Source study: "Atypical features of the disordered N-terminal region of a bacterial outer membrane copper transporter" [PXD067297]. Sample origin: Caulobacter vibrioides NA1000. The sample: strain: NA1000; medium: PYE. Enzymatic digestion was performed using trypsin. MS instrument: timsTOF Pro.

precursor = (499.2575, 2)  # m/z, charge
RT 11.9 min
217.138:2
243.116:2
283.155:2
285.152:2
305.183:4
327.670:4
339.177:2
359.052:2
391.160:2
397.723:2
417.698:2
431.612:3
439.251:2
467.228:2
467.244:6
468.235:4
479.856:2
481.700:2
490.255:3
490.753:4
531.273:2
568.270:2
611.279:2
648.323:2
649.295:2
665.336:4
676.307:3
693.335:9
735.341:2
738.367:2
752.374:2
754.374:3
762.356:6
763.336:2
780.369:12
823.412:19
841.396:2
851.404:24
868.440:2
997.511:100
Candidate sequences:
1. RFYPESAK 0.98
Modified residues: none
Elemental formula: C46H68N12O13
Calculated mass: 996.5029 Da
Precursor error: -2.4 ppm
Bonds covered: 5 of 7
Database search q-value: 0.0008
Protein match: TonB-dependent receptor (CCNA_03227, A0A0H3CB54)
Position in protein: 306-313
Neutral mass: 996.500 Da
Explained peaks:
- y3, 305.183
- b7-NH3++, 417.698
- a3, 439.251
- b3, 467.244
- p-H2O++, 490.255
- p-NH3++, 490.753
- y5, 531.273
- a5, 665.336
- b5-NH3, 676.307
- b5, 693.335
- a6, 752.374
- b6-H2O, 762.356
- b6-NH3, 763.336
- b6, 780.369
- y7-H2O, 823.412
- y7, 841.396
- b7, 851.404
- p, 997.511